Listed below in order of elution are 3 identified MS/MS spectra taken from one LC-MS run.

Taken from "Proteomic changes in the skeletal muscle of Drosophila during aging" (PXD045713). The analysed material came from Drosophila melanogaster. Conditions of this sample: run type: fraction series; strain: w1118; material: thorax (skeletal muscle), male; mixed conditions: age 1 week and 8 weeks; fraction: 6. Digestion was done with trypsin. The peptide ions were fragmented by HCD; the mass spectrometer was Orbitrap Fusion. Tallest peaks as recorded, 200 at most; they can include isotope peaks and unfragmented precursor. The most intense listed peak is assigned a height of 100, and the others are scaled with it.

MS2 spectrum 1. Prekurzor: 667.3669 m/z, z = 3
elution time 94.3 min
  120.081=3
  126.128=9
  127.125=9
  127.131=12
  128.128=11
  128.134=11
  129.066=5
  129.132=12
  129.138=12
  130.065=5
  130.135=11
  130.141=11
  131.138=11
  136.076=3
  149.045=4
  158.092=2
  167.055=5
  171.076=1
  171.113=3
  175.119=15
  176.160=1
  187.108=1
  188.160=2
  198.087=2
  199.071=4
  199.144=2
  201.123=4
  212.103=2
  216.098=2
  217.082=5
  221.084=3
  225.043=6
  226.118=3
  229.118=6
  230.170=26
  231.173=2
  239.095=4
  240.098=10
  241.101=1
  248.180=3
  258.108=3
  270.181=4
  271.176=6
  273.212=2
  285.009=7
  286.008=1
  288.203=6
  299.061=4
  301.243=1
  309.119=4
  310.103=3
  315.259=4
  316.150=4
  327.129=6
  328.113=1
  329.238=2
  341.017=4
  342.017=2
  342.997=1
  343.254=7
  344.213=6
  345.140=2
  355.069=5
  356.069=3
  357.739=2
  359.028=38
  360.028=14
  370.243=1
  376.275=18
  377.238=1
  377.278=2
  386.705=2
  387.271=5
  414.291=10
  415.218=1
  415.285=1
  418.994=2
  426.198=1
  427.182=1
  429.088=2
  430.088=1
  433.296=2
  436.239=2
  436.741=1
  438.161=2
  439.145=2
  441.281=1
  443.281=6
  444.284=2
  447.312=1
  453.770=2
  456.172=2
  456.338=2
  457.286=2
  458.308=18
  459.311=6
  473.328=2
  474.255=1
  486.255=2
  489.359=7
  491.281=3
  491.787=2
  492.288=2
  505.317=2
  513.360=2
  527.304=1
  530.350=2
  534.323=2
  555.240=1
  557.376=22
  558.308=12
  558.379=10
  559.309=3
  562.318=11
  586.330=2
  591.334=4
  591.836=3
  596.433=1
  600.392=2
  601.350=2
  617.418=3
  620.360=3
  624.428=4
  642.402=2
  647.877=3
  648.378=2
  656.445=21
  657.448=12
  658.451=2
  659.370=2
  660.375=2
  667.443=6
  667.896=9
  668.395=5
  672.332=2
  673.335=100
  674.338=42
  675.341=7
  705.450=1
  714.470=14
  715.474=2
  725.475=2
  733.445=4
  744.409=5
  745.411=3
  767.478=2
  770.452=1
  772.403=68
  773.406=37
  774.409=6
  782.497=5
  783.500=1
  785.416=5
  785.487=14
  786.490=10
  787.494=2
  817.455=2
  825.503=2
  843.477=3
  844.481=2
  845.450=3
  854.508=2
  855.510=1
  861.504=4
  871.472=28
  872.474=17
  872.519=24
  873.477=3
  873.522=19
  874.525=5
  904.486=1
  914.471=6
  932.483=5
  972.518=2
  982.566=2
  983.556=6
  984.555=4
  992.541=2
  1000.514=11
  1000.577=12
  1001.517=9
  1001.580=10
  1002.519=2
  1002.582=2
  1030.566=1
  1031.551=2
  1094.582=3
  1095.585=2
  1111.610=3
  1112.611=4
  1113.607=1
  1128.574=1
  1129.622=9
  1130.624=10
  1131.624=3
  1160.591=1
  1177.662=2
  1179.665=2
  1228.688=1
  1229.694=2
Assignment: (tmt)-NVDDVVEQSEVVAVLR (very strong)
Intensity explained: 68%
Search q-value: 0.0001
Interpreted peaks: 126.128 reporter, 127.125 reporter, 127.131 reporter, 128.128 reporter, 128.134 reporter, 129.132 reporter, 129.138 reporter, 130.135 reporter, 130.141 reporter, 131.138 reporter, 158.092 y1-NH3, 171.113 internal-VA, 175.119 y1, 198.087 internal-QS-H2O, 199.071 internal-SE-H2O, 199.144 internal-VV, 201.123 internal-VE-CO, 216.098 internal-QS, 217.082 internal-SE, 229.118 internal-VE, 230.170 whole tag, 231.173 whole tag isotope, 240.098 internal-EQ-H2O, 241.101 internal-EQ-H2O isotope, 258.108 internal-EQ, 270.181 internal-VVA, 271.176 y2-NH3, 288.203 y2, 316.150 internal-SEV, 327.129 internal-EQS-H2O, 344.213 b1, 345.140 internal-EQS, 370.243 y3-NH3, 387.271 y3, 415.218 internal-SEVV, 415.285 a2, 441.281 y4-NH3, 443.281 b2, 444.284 b2 isotope, 458.308 y4, 459.311 y4 isotope, 557.376 y5, 558.308 b3, 558.379 y5 isotope, 559.309 b3 isotope, 656.445 y6, 657.448 y6 isotope, 658.451 y6 2nd isotope, 673.335 b4, 674.338 b4 isotope, 675.341 b4 2nd isotope, 744.409 a5, 745.411 a5 isotope, 767.478 y7-H2O, 772.403 b5, 773.406 b5 isotope, 774.409 b5 2nd isotope, 785.487 y7, 786.490 y7 isotope, 787.494 y7 2nd isotope, 843.477 a6, 844.481 a6 isotope, 854.508 y8-H2O, 855.510 y8-H2O isotope, 871.472 b6, 872.474 b6 isotope, 872.519 y8, 873.477 b6 2nd isotope, 873.522 y8 isotope, 874.525 y8 2nd isotope, 972.518 a7, 982.566 y9-H2O, 983.556 y9-NH3, 984.555 y9-NH3 isotope, 1000.514 b7, 1000.577 y9, 1001.517 b7 isotope, 1001.580 y9 isotope, 1002.519 b7 2nd isotope, 1002.582 y9 2nd isotope, 1111.610 y10-H2O, 1128.574 b8, 1129.622 y10, 1130.624 y10 isotope, 1131.624 y10 2nd isotope, 1228.688 y11, 1229.694 y11 isotope

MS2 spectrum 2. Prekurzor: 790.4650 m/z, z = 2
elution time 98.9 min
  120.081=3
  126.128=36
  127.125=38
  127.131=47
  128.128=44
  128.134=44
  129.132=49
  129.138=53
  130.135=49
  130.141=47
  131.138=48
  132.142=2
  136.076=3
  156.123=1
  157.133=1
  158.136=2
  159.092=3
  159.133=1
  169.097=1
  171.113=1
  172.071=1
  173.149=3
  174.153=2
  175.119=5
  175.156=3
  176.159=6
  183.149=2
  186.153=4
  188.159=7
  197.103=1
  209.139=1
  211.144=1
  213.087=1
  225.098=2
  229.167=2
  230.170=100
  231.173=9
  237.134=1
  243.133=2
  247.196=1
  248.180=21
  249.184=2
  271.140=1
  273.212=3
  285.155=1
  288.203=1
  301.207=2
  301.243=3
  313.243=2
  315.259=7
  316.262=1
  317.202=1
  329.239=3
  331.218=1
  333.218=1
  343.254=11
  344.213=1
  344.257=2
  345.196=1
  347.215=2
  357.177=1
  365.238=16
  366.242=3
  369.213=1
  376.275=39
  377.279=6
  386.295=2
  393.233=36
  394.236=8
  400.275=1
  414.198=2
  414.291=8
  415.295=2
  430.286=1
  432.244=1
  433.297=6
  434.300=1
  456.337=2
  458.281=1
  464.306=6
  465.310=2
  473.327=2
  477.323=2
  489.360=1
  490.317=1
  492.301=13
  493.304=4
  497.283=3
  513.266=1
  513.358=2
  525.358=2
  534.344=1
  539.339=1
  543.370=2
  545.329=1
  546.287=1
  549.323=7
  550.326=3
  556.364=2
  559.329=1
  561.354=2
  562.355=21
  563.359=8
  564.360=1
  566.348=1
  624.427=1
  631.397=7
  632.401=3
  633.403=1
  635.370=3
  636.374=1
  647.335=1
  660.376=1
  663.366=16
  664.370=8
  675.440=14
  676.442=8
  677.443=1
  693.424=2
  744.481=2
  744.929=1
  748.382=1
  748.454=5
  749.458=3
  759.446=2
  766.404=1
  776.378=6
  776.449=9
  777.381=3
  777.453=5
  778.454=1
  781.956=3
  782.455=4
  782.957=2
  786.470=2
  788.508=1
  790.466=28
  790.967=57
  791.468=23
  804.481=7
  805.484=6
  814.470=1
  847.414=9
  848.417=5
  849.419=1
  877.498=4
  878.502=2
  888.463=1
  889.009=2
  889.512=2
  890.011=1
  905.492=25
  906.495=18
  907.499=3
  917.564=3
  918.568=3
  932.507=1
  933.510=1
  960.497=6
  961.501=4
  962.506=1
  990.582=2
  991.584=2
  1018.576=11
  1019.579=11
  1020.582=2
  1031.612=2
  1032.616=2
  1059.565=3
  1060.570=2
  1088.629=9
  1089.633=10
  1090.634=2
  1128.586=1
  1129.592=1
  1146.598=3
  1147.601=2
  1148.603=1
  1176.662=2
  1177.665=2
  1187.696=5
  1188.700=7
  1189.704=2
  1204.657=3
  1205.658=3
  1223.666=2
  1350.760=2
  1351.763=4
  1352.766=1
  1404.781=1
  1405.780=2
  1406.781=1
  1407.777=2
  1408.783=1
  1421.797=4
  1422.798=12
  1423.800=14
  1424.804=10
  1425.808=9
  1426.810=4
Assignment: (tmt)-YVGNLELWK(tmt) (very strong)
Intensity explained: 72%
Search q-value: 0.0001
Interpreted peaks: 126.128 reporter, 127.125 reporter, 127.131 reporter, 128.128 reporter, 128.134 reporter, 129.132 reporter, 129.138 reporter, 130.135 reporter, 130.141 reporter, 131.138 reporter, 132.142 reporter isotope, 136.076 Y immonium, 159.092 W immonium, 172.071 internal-GN, 230.170 whole tag, 231.173 whole tag isotope, 243.133 internal-LE, 271.140 internal-VGN, 285.155 internal-GNL, 357.177 internal-NLE, 365.238 a1, 366.242 a1 isotope, 376.275 y1, 377.279 y1 isotope, 393.233 b1, 394.236 b1 isotope, 414.198 internal-GNLE, 464.306 a2, 465.310 a2 isotope, 492.301 b2, 493.304 b2 isotope, 545.329 y2-NH3, 549.323 b3, 550.326 b3 isotope, 562.355 y2, 563.359 y2 isotope, 564.360 y2 2nd isotope, 635.370 a4, 636.374 a4 isotope, 663.366 b4, 664.370 b4 isotope, 675.440 y3, 676.442 y3 isotope, 677.443 y3 2nd isotope, 748.454 a5, 749.458 a5 isotope, 776.449 b5, 777.453 b5 isotope, 778.454 b5 2nd isotope, 781.956 prec-NH3++, 782.455 prec-NH3++ isotope, 782.957 prec-NH3++ 2nd isotope, 786.470 y4-H2O, 790.466 prec++, 804.481 y4, 805.484 y4 isotope, 877.498 a6, 878.502 a6 isotope, 888.463 b6-NH3, 905.492 b6, 906.495 b6 isotope, 907.499 b6 2nd isotope, 917.564 y5, 918.568 y5 isotope, 990.582 a7, 991.584 a7 isotope, 1018.576 b7, 1019.579 b7 isotope, 1020.582 b7 2nd isotope, 1031.612 y6, 1032.616 y6 isotope, 1088.629 y7, 1089.633 y7 isotope, 1090.634 y7 2nd isotope, 1176.662 a8, 1177.665 a8 isotope, 1187.696 y8, 1188.700 y8 isotope, 1189.704 y8 2nd isotope, 1204.657 b8, 1205.658 b8 isotope

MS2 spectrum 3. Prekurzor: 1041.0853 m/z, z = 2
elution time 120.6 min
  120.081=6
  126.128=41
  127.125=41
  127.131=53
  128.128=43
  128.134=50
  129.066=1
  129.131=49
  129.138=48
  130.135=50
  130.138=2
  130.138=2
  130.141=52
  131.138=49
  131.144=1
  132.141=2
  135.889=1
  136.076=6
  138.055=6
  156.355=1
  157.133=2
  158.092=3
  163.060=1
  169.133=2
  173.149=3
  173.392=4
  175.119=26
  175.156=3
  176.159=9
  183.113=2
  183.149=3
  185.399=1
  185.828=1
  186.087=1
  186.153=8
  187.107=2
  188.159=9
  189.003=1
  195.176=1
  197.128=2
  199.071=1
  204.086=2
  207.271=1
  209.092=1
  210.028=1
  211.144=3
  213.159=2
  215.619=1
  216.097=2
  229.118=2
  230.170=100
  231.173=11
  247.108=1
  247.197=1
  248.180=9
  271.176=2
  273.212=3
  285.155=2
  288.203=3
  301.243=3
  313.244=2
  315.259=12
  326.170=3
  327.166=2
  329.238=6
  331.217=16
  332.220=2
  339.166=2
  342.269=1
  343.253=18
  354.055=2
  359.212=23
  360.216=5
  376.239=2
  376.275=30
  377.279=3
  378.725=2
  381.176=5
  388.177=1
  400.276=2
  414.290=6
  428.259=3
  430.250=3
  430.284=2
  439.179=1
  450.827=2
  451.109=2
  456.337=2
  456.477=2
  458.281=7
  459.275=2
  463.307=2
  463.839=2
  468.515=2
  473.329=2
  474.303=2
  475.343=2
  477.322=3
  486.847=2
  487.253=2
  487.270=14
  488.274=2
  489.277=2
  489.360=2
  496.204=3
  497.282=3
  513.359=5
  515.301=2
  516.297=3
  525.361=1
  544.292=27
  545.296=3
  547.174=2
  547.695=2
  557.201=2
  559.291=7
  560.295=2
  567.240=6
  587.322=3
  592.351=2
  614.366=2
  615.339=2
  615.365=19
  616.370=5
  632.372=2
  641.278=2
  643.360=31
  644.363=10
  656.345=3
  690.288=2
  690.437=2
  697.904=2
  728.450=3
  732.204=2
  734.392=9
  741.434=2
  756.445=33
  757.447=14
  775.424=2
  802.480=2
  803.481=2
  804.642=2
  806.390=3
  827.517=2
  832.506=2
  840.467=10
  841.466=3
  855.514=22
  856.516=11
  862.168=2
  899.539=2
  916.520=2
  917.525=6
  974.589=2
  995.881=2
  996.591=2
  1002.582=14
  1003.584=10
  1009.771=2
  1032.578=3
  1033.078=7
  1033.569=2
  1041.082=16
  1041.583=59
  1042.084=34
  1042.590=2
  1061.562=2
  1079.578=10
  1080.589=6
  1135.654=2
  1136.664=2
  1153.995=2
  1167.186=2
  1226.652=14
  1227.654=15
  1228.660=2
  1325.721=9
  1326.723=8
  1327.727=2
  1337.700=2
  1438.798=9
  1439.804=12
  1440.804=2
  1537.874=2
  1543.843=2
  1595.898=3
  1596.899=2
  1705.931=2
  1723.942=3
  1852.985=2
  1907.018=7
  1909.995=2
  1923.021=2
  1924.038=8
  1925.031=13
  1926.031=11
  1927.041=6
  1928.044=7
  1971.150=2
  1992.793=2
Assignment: (tmt)-EQGVLVFYNGLSASVLR (very strong)
Intensity explained: 66%
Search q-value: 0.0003
Interpreted peaks: 120.081 F immonium, 126.128 reporter, 127.125 reporter, 127.131 reporter, 128.128 reporter, 128.134 reporter, 129.131 reporter, 129.138 reporter, 130.135 reporter, 130.138 reporter, 130.138 reporter, 130.141 reporter, 131.138 reporter, 131.144 reporter, 132.141 reporter isotope, 136.076 Y immonium, 158.092 y1-NH3, 175.119 y1, 230.170 whole tag, 231.173 whole tag isotope, 271.176 y2-NH3, 285.155 internal-QGV, 288.203 y2, 331.217 a1, 332.220 a1 isotope, 359.212 b1, 360.216 b1 isotope, 459.275 a2, 474.303 y4, 487.270 b2, 488.274 b2 isotope, 516.297 a3, 544.292 b3, 545.296 b3 isotope, 614.366 y6-H2O, 615.365 a4, 616.370 a4 isotope, 632.372 y6, 643.360 b4, 644.363 b4 isotope, 728.450 a5, 756.445 b5, 757.447 b5 isotope, 802.480 y8, 803.481 y8 isotope, 827.517 a6, 855.514 b6, 856.516 b6 isotope, 916.520 y9, 974.589 a7, 1002.582 b7, 1003.584 b7 isotope, 1032.578 prec-NH3++, 1033.078 prec-NH3++ isotope, 1041.082 prec++, 1079.578 y10, 1080.589 y10 isotope, 1226.652 y11, 1227.654 y11 isotope, 1228.660 y11 2nd isotope, 1325.721 y12, 1326.723 y12 isotope, 1327.727 y12 2nd isotope, 1438.798 y13, 1439.804 y13 isotope, 1440.804 y13 2nd isotope, 1537.874 y14, 1705.931 y16-NH3